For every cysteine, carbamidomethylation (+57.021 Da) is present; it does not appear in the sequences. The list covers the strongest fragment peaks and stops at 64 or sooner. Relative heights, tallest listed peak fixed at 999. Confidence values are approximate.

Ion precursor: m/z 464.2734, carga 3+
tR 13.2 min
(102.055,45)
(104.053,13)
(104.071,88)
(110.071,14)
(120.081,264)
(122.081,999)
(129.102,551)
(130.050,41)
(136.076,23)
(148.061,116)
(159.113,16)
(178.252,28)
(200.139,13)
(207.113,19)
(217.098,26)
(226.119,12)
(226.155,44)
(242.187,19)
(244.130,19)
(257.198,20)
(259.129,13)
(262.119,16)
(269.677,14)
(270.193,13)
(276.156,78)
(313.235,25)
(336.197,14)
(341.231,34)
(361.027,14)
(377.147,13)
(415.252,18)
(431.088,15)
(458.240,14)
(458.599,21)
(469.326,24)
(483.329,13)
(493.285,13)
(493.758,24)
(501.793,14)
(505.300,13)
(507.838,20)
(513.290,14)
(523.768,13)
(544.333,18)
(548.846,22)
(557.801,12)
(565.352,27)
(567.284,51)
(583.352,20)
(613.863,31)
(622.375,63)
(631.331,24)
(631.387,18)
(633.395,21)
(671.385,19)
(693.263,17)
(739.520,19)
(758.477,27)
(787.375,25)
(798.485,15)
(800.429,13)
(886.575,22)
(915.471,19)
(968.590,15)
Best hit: FNDKKGAKIIKE [near certain, 99%]
Formula: C63H107N17O18 | Theoretical neutral mass: 1389.7980 Da | Precursor mass error: +0.3 ppm | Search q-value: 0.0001 | Protein: Large ribosomal subunit protein uL22m (MRPL22, Q9NWU5) | Position in protein: 102-113
Assigned peaks: 120.081 is immonium F, 148.061 is y1, 276.156 is y2, 622.375 is b11²⁺, 102.055 is immonium E, 130.050 is y1-H2O, 613.863 is b11-NH3²⁺, 758.477 is y7, 565.352 is y10²⁺, 886.575 is y8, 458.599 is precursor-NH3³⁺, 507.838 is y9²⁺, 415.252 is y11³⁺, 262.119 is b2, 501.793 is b9²⁺, 377.147 is b3, 259.129 is y2-NH3

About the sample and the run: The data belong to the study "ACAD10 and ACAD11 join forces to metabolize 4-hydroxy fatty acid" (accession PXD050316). This sample is of Homo sapiens origin. Sample details: material: cell lysate affinity pull-down; extract: anti-HA pull-down. Proteins were digested with Glu-C. Note that the data were acquired on Orbitrap Fusion Lumos with HCD fragmentation.